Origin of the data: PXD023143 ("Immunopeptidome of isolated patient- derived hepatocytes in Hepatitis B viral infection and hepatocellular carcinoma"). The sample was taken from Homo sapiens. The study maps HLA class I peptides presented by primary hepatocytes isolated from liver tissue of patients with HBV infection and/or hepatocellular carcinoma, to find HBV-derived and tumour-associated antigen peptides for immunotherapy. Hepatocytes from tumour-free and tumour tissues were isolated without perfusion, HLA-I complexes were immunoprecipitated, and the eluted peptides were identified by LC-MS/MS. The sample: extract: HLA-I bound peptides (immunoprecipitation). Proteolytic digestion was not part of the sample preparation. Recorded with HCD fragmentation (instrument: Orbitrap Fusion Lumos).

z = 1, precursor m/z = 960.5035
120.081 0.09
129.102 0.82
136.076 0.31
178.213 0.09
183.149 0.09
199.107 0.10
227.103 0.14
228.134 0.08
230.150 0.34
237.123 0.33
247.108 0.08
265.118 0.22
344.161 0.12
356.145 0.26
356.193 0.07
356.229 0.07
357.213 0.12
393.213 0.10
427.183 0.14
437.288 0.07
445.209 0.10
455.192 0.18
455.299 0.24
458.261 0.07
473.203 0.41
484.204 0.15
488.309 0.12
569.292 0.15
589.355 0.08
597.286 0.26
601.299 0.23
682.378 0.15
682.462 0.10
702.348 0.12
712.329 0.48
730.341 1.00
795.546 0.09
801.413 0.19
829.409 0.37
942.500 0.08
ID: [-17.0265]-QPYTKEVL
Posterior probability: 0.99
Calculated mass: 959.4964 Da
Error: -0.2 ppm
From protein: Signal transducer and activator of transcription 2 (STAT2, P52630)
Residues: 629-636
Protein's organism: Homo sapiens
Measured neutral mass: 959.496 Da
Residues the ladder does not order: Q1-Y3
Identified fragments: Imm-Y at 136.076; TK internal at 230.150; YT-CO internal at 237.123; YT-H2O internal at 247.108; YT internal at 265.118; a3 at 344.161; KEV internal at 357.213; YTK internal at 393.213; a4 at 445.209; b4-H2O at 455.192; TKEV internal at 458.261; b4 at 473.203; y4 at 488.309; y5 at 589.355; b5 at 601.299; a6 at 702.348; b6-H2O at 712.329; b6 at 730.341; a7 at 801.413; b7 at 829.409; parent-H2O at 942.500